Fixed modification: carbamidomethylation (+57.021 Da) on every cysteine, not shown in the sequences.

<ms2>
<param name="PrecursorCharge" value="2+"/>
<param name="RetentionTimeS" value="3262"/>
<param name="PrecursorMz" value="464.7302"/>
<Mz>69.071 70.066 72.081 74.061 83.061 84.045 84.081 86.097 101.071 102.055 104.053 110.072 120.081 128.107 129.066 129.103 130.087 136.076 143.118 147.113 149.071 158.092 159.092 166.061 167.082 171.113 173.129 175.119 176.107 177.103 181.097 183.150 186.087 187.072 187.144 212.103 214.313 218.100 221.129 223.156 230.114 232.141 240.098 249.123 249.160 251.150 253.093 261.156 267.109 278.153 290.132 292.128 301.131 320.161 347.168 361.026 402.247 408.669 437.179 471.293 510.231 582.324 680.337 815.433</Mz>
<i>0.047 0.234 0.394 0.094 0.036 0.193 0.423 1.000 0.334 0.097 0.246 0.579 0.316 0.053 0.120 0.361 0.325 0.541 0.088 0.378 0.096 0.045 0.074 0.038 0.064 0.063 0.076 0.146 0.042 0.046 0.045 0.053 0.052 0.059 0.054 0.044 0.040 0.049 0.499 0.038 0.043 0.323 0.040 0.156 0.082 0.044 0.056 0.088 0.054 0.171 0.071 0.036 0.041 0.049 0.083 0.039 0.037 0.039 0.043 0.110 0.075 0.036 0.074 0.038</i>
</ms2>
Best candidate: TFAVYDGR
Confidence: moderate
Close rivals: none in contention
Peak identities: y1 = 175.119, y2 = 232.141, y3 = 347.168, y4 = 510.231, y6 = 680.337, b2 = 249.123, b3 = 320.161, y1-NH3 = 158.092, a1 = 74.061, a2 = 221.129, immonium V = 72.081, immonium F = 120.081, immonium Y = 136.076

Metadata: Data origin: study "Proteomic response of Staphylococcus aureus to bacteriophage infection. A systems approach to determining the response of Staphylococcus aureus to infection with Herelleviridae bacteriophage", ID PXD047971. Species sampled: Staphylococcus aureus. Sample details: strain: SA191REV (sequence type 239); material: cells; medium: LB. The proteins had been digested by trypsin. The peptides were measured on Q Exactive HF.